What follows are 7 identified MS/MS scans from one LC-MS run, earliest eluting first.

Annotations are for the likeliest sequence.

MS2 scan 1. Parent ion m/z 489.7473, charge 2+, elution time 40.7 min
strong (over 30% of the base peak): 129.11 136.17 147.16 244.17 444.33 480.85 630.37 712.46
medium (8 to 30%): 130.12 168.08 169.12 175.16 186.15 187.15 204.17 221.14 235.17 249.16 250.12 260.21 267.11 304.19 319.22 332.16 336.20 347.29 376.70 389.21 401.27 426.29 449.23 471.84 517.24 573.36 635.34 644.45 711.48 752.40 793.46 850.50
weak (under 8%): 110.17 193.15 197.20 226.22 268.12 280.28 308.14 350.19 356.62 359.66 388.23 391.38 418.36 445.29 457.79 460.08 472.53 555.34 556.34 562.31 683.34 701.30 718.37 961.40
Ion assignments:
129.11,y1-18
136.17,immonium Y
147.16,y1
168.08,b2-18
169.12,b2-17
186.15,b2
260.21,y2
332.16,b3-17
347.29,y3
388.23,b4-18
389.21,b4-17
444.33,y4
445.29,y4 M+1
480.85,prec-18^2+
517.24,b5-18
555.34,y5-18
573.36,y5
630.37,y6
701.30,b7-18
793.46,y7
850.50,y8
Assignment: QGYGEPSLK, 99%
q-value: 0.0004
Residues the ladder does not order: none

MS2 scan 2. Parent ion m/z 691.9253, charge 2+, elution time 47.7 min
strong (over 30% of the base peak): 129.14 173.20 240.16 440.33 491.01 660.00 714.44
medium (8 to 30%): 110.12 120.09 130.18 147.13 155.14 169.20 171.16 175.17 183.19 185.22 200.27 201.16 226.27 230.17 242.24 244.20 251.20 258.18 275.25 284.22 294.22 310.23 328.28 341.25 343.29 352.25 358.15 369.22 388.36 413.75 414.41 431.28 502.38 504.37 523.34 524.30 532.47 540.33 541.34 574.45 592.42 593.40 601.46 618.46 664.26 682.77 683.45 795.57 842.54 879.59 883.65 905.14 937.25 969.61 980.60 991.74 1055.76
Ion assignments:
129.14,y1-18
147.13,y1
183.19,b2-17
200.27,b2
294.22,y2
310.23,b3-18
328.28,b3
440.33,b8^2+
504.37,y4
524.30,b5
592.42,y10^2+
842.54,y7-17
879.59,b8
1055.76,y9
Assignment: KAKPVLLEPIM[+15.9949]K, 99%
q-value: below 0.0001
Residues the ladder does not order: K1-A2, P4-V5, L6-E8, P9-I10

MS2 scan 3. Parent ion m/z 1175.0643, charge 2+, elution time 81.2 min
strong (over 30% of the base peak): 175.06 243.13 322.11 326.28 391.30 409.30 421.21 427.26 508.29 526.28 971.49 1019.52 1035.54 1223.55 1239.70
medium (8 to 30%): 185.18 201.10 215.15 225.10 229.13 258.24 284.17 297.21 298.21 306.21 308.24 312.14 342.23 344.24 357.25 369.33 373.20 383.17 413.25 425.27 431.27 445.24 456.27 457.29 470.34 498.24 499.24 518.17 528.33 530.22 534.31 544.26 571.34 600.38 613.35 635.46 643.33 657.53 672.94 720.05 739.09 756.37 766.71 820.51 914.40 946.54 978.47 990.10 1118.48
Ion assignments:
175.06,y1
215.15,a2
225.10,b2-18
243.13,b2
322.11,y2
344.24,b3
421.21,y3
427.26,b4-18
445.24,b4
526.28,b5-18
534.31,y4
544.26,b5
635.46,y5
820.51,y7
978.47,y9
1035.54,y10
1239.70,y12
Assignment: ELTTVMSNSFGFGGTNATLVM[+15.9949]R, 99%
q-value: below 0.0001
Residues the ladder does not order: E1-L2, M6-F10, G11-F12, G14-T15, N16-A17

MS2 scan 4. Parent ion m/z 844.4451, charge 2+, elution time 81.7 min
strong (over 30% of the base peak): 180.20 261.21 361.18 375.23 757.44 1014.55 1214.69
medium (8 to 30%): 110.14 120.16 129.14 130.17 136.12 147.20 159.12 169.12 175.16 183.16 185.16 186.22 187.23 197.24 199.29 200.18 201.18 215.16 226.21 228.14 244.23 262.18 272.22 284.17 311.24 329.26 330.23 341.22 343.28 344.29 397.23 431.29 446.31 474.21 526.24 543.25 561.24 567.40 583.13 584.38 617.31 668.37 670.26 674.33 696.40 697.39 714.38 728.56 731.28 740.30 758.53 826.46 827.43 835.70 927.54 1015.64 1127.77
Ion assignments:
159.12,immonium W
175.16,y1
261.21,b2
343.28,y2-18
361.18,y2
375.23,b3
446.31,a4
474.21,b4
543.25,b5-18
561.24,b5
674.33,b6
714.38,y13^2+
757.44,y6
758.53,y6 M+1
835.70,prec-18^2+
927.54,y8
1014.55,y9
1015.64,y9 M+1
1127.77,y10
1214.69,y11
Assignment: IM[+15.9949]NVSLSGIPLGEWR, 99%
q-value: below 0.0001
Residues the ladder does not order: I1-M2, G8-I9, P10-E13

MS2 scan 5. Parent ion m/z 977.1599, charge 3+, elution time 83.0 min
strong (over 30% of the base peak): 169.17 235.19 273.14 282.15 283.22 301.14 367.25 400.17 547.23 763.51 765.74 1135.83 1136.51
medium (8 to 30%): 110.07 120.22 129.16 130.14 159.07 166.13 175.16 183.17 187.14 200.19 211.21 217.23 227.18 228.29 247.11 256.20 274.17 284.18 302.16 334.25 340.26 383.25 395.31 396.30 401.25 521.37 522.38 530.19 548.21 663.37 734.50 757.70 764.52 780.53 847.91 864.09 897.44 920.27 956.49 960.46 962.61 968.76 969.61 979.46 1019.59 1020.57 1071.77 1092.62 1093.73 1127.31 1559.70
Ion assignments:
110.07,immonium H
120.22,immonium F
129.16,y1-18
159.07,immonium W
273.14,a2
301.14,b2
383.25,b3-17
400.17,b3
401.25,b3 M+1
521.37,y4
530.19,b4-17
547.23,b4
548.21,b4 M+1
757.70,y19^3+
763.51,y6
979.46,y8
1092.62,y9
1093.73,y9 M+1
1135.83,y19^2+
Assignment: NWVM[+15.9949]IPHVTHFDKTDITDLEAFRK, 90%
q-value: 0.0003
Residues the ladder does not order: N1-W2, P6-D15, T17-D18, L19-E20, A21-K24

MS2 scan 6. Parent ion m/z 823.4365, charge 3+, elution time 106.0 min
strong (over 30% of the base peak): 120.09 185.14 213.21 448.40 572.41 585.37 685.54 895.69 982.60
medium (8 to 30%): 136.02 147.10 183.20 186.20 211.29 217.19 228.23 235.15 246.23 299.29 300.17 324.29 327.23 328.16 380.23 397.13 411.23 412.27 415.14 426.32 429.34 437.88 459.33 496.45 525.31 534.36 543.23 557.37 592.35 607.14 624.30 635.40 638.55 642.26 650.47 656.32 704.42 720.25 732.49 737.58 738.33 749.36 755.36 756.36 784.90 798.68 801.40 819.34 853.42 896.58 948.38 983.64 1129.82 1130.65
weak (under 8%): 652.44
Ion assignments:
120.09,immonium F
136.02,immonium Y
147.10,y1
185.14,a2
213.21,b2
228.23,y2-18
246.23,y2
300.17,b3
411.23,b4-18
429.34,b4
448.40,y8^2+
459.33,y4
572.41,y5
585.37,b10^2+
592.35,b5
650.47,y12^2+
685.54,y6
755.36,b6
798.68,y7
895.69,y8
896.58,y8 M+1
982.60,y9
983.64,y9 M+1
1129.82,y10
Assignment: VISEYYPDDSGLFSPLLLNVVK, 99%
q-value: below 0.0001
Residues the ladder does not order: V1-I2, P7-S10, G11-L12, N19-V20

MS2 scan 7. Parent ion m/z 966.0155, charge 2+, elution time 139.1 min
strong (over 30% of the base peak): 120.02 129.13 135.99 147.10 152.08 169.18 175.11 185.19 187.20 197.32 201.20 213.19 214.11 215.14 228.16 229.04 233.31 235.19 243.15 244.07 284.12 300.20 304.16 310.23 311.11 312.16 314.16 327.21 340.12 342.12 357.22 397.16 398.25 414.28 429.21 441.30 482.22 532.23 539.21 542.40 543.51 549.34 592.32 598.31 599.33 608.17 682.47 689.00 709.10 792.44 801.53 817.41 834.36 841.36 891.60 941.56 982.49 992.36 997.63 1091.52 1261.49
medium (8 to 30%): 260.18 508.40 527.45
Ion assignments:
175.11,y1
185.19,b2
284.12,b3
397.16,b4
527.45,a6
592.32,y4
689.00,y12^2+
792.44,y6
891.60,y7
992.36,y8
1091.52,y9
1261.49,y11
Assignment: LAVLTGDAVVTVSLEC[+57.0215]QR, 99%
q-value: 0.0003
Residues the ladder does not order: L1-A2, T5-G6, A8-V9, S13-L14, E15-Q17

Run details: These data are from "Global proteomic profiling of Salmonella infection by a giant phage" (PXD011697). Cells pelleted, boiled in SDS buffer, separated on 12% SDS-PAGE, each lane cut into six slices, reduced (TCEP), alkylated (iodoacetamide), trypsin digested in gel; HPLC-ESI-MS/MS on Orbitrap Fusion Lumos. The sample: organism: Salmonella enterica serovar Typhimurium; material: cells; medium: M9CA medium with glucose. The protease here was trypsin. The instrument in this experiment was Orbitrap Fusion Lumos. Fragment masses are of low resolution, good to about 0.5 m/z.